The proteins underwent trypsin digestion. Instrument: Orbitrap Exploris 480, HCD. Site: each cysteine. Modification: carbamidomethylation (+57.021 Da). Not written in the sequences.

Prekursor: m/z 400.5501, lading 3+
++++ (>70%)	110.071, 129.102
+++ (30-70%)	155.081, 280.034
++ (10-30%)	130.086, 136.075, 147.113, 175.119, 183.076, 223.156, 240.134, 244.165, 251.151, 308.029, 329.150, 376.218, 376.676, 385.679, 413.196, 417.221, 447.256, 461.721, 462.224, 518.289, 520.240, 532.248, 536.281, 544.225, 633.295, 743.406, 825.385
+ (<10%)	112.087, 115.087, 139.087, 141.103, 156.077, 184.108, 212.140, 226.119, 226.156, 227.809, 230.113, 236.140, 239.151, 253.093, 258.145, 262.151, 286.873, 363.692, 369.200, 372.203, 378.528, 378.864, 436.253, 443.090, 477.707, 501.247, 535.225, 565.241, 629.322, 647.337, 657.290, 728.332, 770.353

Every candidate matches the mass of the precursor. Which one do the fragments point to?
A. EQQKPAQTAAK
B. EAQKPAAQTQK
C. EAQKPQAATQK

C, which is EAQKPQAATQK. Matched ions (b and y): 2 for A, 6 for B and 8 for C.

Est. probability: 0.99
Fragment ions: y1 (147.113) | y3 (376.218) | y4 (447.256) | y5 (518.289) | y7 (743.406) | y7²⁺ (372.203) | y8²⁺ (436.253) | b3 (329.150) | y1-H2O (129.102) | y1-NH3 (130.086) | y2-NH3 (258.145) | y6-NH3 (629.322) | y7-NH3²⁺ (363.692) | b2-H2O (183.076) | b5-H2O (536.281)